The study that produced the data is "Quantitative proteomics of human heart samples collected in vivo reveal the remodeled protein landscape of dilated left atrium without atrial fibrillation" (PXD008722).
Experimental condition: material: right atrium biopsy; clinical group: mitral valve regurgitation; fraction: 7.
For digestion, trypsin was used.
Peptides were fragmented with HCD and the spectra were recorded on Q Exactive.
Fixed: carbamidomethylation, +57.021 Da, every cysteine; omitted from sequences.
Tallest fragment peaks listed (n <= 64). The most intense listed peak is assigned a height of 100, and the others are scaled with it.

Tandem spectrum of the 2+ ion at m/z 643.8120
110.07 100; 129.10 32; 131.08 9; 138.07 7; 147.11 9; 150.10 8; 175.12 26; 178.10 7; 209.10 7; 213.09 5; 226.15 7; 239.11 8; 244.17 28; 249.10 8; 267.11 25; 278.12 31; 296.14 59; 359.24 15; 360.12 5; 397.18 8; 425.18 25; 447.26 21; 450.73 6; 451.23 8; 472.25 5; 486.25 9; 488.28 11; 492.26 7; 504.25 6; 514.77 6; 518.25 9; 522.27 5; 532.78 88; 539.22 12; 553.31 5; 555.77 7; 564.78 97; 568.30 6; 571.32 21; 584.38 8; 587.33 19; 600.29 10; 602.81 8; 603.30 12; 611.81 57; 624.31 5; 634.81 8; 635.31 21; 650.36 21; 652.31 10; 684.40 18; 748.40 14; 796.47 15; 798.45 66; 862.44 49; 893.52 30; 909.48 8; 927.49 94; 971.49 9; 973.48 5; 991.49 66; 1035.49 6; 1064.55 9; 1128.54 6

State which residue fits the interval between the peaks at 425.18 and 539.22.
A gap of 114.04 fits asparagine (N), residue mass 114.04.

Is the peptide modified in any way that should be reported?
Yes. Modification(s): oxidation on M7.

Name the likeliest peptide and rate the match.
SAHENLM(+15.99)EAIR
P(correct): 99%
Not ruled out: none

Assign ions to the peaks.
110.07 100 [imm H]; 129.10 32 [unassigned]; 131.08 9 [a2]; 138.07 7 [unassigned]; 147.11 9 [unassigned]; 150.10 8 [unassigned]; 175.12 26 [y1]; 178.10 7 [unassigned]; 209.10 7 [AH internal]; 213.09 5 [unassigned]; 226.15 7 [unassigned]; 239.11 8 [HE-CO internal]; 244.17 28 [unassigned]; 249.10 8 [HE-H2O internal]; 267.11 25 [HE internal]; 278.12 31 [b3-H2O]; 296.14 59 [b3]; 359.24 15 [y3]; 360.12 5 [unassigned]; 397.18 8 [a4]; 425.18 25 [b4]; 447.26 21 [unassigned]; 450.73 6 [unassigned]; 451.23 8 [unassigned]; 472.25 5 [unassigned]; 486.25 9 [unassigned]; 488.28 11 [y4]; 492.26 7 [unassigned]; 504.25 6 [unassigned]; 514.77 6 [unassigned]; 518.25 9 [unassigned]; 522.27 5 [unassigned]; 532.78 88 [y9-CH4SO²⁺]; 539.22 12 [b5]; 553.31 5 [unassigned]; 555.77 7 [y9-H2O²⁺]; 564.78 97 [y9²⁺]; 568.30 6 [y10-CH4SO²⁺]; 571.32 21 [y5-CH4SO]; 584.38 8 [unassigned]; 587.33 19 [unassigned]; 600.29 10 [y10²⁺]; 602.81 8 [unassigned]; 603.30 12 [unassigned]; 611.81 57 [prec-CH4SO²⁺]; 624.31 5 [a6]; 634.81 8 [prec-H2O²⁺]; 635.31 21 [y5]; 650.36 21 [unassigned]; 652.31 10 [b6]; 684.40 18 [y6-CH4SO]; 748.40 14 [y6]; 796.47 15 [unassigned]; 798.45 66 [y7-CH4SO]; 862.44 49 [y7]; 893.52 30 [unassigned]; 909.48 8 [unassigned]; 927.49 94 [y8-CH4SO]; 971.49 9 [unassigned]; 973.48 5 [y8-H2O]; 991.49 66 [y8]; 1035.49 6 [unassigned]; 1064.55 9 [y9-CH4SO]; 1128.54 6 [y9]

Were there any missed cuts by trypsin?
Count: 0.

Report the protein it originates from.
Leiomodin-2 (LMOD2, Q6P5Q4), residues 520 to 530.

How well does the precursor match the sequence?
The calculated m/z comes out at 643.8115, for an error of +0.7 ppm.

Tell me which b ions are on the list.
b3, b4, b5 and b6.